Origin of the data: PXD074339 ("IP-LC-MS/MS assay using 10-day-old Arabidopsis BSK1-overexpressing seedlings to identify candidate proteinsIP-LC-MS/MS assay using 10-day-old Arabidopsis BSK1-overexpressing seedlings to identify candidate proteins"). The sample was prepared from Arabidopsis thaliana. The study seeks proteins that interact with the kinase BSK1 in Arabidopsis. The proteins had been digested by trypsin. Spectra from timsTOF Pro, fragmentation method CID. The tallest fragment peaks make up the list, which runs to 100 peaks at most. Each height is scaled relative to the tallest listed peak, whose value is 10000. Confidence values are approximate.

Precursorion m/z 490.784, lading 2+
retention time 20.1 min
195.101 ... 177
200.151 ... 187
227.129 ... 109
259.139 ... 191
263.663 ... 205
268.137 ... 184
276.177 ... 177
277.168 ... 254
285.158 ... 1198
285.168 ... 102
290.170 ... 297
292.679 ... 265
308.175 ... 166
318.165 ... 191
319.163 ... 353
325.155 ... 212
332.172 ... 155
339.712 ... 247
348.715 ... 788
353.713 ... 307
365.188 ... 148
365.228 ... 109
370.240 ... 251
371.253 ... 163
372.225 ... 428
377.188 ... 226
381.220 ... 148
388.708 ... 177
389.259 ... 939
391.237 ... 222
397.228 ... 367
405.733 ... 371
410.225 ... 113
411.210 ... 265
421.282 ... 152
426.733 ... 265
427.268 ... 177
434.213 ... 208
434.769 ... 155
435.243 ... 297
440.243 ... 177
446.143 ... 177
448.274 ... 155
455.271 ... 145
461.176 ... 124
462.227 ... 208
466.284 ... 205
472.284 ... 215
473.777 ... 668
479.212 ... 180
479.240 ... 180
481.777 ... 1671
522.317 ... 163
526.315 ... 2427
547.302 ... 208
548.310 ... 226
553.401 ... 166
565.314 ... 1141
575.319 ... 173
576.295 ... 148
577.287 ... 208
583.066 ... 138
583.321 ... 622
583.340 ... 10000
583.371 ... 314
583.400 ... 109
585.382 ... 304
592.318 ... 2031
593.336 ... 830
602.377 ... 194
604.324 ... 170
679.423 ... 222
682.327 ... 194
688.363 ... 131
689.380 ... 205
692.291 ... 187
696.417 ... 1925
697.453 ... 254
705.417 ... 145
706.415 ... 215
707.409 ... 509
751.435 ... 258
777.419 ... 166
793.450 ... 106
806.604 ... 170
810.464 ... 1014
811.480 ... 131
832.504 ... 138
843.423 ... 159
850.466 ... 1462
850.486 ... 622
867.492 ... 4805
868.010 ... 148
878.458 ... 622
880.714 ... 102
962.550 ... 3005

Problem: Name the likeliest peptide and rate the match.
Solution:
#1 IGNIGHLTR (prob. 99%)

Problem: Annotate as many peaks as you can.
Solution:
mz,ion
259.139,y2-NH3
263.663,y4(2+)
285.158,b3
308.175,internal IGH
339.712,y6-H2O(2+)
348.715,y6(2+)
372.225,y3-NH3
381.220,b4-NH3
389.259,y3
397.228,y7-NH3(2+)
405.733,y7(2+)
427.268,a5
455.271,b5
481.777,prec-H2O(2+)
526.315,y4
565.314,y5-H2O
583.340,y5
592.318,b6
696.417,y6
705.417,b7
793.450,y7-NH3
810.464,y7
850.466,y8-NH3
867.492,y8

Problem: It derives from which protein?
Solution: SIT4 phosphatase-associated family protein (At1g30470, F4I6B2), residues 441 to 449 (shared; other genes: 3).